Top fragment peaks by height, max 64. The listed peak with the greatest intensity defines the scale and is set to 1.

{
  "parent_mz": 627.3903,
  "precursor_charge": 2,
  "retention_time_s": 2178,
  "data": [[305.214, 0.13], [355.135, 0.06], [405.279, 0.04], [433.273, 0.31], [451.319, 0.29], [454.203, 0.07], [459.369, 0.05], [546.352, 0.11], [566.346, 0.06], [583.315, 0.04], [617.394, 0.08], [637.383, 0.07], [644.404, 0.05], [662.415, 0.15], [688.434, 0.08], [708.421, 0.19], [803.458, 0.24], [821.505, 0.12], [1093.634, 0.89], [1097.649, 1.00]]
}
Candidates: {"(+304.21)-AGLAADK(+304.21)": "very strong"}
Modifications: a TMTpro tag on the N-terminus and a TMTpro tag on K7
Molecular formula: C43[13C]14H98N10[15N]4O16
Calculated monoisotopic mass: 1252.7636 Da
Precursor error: +1.9 ppm
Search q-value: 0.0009
Precursor neutral mass: 1252.766 Da
Peak annotations:
433.273 → b2+
451.319 → y1+
803.458 → b6+
708.421 → y4+
305.214 → intact tag
821.505 → y5+
546.352 → b3+
688.434 → b5+
617.394 → b4+
637.383 → y3+
566.346 → y2+
405.279 → a2+

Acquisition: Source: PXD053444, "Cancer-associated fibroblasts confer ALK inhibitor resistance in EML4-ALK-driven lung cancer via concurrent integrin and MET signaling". The sample was sourced from Homo sapiens. Conditions of this sample: run type: fraction series; extract: whole proteome (no phospho-enrichment); tmt channels: vehicle (DMSO) or ALK inhibitor (AL1), monoculture or coculture with fibroblasts, 4 replicates each; fraction: 15. Protease: trypsin. The data come from Q Exactive.